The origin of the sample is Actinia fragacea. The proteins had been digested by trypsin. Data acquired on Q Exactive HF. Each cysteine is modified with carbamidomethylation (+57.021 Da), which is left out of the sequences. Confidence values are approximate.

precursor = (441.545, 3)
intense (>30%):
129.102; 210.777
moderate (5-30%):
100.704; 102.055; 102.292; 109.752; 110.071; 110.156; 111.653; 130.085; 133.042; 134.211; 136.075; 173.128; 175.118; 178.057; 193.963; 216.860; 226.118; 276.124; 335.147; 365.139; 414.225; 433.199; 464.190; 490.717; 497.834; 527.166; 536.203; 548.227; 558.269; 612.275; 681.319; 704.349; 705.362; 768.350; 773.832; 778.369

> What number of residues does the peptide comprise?
It contains 10 residues.

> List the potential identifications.
VKDDCLKECR
Match confidence: near certain
Other candidates: n/a

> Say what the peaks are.
y(1)+ 175.12, y(2)+ 335.15, y(3)+ 464.19, y(5)+ 705.36, y(6)++ 433.20, y(7)++ 490.72, y(8)++ 548.23, y(9)++ 612.28, imm(E) 102.06, imm(C(cam)) 133.04

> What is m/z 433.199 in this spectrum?
At m/z 433.199: y(6)++, corresponding to the last 6 residues (CLKECR), charge 2+.

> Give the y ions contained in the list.
y1, y2, y3, y5, y6, y7, y8 and y9.

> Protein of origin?
KappaPI-actitoxin-Avd3e-like (LOC116295041, A0A6P8HTQ4, Actinia tenebrosa), residues 123 to 132.

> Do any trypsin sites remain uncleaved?
missed=2; after K2 and K7.